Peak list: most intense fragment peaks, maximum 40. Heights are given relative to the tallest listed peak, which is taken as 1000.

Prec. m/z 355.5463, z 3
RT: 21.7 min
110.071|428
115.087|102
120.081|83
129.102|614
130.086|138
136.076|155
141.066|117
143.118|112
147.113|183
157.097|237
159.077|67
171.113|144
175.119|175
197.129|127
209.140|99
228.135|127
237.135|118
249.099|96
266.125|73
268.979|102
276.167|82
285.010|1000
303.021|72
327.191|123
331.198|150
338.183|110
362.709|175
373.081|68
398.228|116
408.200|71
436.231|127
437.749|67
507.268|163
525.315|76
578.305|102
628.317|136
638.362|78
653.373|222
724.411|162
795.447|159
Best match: LGVAAGAHVAAK, near certain, 99%
Theoretical neutral mass: 1063.6138 Da
Error: +3.0 ppm
Intensity explained: 44%
Cleavages seen: 6 of 11
Species: Cricetulus griseus
Neutral mass: 1063.617 Da
Order not shown by the fragments: L1-G2, G6-A7, H8-A11
Assignments: 129.102 is y1-H2O, 110.071 is Imm-H, 653.373 is y7, 147.113 is y1, 362.709 is y8++, 724.411 is y8, 795.447 is y9, 171.113 is b2, 130.086 is y1-NH3, 228.135 is int. GVA, 327.191 is y7++, 398.228 is y9++, 143.118 is a2, 525.315 is y5, 266.125 is int. GAH

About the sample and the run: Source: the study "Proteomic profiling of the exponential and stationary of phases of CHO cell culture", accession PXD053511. Organism(s): Cricetulus griseus. Protein digestion was performed with trypsin. Acquisition: HCD on Orbitrap Eclipse.